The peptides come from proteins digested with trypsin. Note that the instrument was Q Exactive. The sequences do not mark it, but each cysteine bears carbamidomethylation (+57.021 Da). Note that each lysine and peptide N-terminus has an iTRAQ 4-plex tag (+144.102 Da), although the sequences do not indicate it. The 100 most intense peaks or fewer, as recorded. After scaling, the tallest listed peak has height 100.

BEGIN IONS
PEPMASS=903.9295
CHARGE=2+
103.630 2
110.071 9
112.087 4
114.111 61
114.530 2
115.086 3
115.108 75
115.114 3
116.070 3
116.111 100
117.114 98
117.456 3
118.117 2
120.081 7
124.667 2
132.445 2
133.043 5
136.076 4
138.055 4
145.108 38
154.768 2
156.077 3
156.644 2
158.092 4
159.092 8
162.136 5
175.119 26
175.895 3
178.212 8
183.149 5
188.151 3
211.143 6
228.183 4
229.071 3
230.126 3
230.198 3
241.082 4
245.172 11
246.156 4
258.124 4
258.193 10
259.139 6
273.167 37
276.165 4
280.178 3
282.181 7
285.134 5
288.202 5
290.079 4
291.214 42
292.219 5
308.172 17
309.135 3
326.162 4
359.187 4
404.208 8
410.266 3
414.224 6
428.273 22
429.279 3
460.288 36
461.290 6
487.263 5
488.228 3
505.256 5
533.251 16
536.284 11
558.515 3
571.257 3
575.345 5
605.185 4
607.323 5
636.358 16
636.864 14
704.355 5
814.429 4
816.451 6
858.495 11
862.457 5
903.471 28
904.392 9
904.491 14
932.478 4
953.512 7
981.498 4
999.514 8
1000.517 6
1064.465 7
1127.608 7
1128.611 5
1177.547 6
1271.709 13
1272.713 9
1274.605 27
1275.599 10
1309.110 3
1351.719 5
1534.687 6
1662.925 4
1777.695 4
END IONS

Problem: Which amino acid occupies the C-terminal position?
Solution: R = arginine.

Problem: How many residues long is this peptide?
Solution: 14 residues.

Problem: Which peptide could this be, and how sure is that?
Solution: QMEPLACEEDALTR [high]

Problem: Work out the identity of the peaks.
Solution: 175.119 -> y1, 276.165 -> y2, 460.288 -> y4, 704.355 -> y6, 1064.465 -> y9, 1177.547 -> y10, 1274.605 -> y11, 1534.687 -> y13, 273.167 -> b1, 404.208 -> b2, 533.251 -> b3, 814.429 -> b6, 158.092 -> y1-NH3, 259.139 -> y2-NH3, 245.172 -> a1, 505.256 -> a3, 282.181 -> internal-PLA, 571.257 -> internal-PLACE, 112.087 -> Imm-R-NH3, 133.043 -> Imm-C(cam), 145.108 -> cleaved tag, 114.111 -> tag reporter, 115.108 -> tag reporter, 115.114 -> tag reporter, 116.111 -> tag reporter, 117.114 -> tag reporter, 118.117 -> tag reporter iso1, 461.290 -> y4 iso1, 1275.599 -> y11 iso1

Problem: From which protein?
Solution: Spermatogenesis associated 31 subfamily D, member 1A (Spata31d1a, E9QA35), residues 788 to 801.

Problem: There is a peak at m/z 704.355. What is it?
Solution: That's y6 at m/z 704.355, in other words the last 6 residues (EDALTR), charge 1+.